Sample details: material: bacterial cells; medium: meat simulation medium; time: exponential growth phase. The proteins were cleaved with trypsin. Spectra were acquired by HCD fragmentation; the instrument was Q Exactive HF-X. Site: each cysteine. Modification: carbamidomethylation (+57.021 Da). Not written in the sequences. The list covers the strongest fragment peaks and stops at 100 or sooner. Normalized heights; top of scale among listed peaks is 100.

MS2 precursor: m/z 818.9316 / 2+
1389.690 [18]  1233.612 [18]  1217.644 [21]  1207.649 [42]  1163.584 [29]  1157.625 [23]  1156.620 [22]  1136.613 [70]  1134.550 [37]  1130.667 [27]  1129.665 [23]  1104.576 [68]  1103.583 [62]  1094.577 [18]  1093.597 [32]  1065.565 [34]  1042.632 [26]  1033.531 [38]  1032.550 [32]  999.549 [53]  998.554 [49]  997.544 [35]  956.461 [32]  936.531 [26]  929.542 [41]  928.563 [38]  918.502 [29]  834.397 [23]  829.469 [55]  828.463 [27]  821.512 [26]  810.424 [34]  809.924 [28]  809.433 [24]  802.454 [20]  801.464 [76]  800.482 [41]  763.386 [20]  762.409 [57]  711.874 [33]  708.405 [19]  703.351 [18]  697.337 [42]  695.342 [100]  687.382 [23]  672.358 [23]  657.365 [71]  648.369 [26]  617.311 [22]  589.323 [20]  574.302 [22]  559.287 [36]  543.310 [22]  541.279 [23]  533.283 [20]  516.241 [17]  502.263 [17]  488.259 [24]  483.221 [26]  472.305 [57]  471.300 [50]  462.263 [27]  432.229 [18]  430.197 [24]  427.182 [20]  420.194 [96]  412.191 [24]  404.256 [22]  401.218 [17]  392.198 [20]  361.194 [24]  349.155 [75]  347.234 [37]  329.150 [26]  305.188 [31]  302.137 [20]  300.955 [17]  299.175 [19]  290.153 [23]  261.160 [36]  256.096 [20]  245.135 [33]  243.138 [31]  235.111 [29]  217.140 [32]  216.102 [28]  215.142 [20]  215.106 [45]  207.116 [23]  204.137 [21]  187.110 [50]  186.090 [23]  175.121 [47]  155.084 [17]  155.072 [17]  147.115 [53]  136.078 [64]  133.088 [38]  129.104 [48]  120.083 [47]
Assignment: DVNTAAEDLYELRK, probability 90%
Formula: C70H113N19O26
Precursor error: +23.3 ppm
Bonds covered: 9 of 13
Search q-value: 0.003
Protein's organism: Brochothrix thermosphacta
Measured neutral mass: 1635.849 Da
Order not shown by the fragments: D1-V2, Y10-R13
Matched peaks: {"147.115": "y1", "708.405": "y5", "821.512": "y6", "936.531": "y7", "1065.565": "y8", "533.283": "y8^2+", "1136.613": "y9", "1207.649": "y10", "711.874": "y12^2+", "215.106": "b2", "329.150": "b3", "430.197": "b4", "129.104": "y1-H2O", "918.502": "y7-H2O", "703.351": "y12-NH3^2+", "412.191": "b4-H2O", "483.221": "b5-H2O", "187.110": "a2", "809.924": "p-H2O^2+", "810.424": "p-NH3^2+", "136.078": "immonium Y"}